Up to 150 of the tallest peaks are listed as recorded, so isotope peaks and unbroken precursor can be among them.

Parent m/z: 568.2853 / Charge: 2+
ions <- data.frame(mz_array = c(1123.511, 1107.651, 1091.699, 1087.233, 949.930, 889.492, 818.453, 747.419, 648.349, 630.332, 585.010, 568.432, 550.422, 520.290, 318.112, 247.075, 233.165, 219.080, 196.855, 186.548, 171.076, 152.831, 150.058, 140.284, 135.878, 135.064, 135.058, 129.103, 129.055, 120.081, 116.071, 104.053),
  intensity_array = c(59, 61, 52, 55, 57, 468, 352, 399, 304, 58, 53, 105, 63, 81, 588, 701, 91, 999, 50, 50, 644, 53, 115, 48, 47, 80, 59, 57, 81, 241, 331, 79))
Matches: {"DMAAVQRTLM": "99%"}
PTMs: none
Monoisotopic mass: 1134.5525 Da
Mass error: +3.1 ppm
Explained intensity: 63%
Bond coverage: 6 of 9
Peptide ends: one end was not made by the enzyme
Residues the ladder does not order: D1-M2, R7-L9
Explained peaks: 104.053 immonium M; 150.058 y1+; 219.080 a2+; 247.075 b2+; 318.112 b3+; 520.290 y4+; 648.349 y5+; 747.419 y6+; 818.453 y7+; 889.492 y8+

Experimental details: Origin (species): Mus musculus. Recorded for this sample: treatment: germ-free. The digest was prepared with trypsin. Fragmentation was carried out by HCD.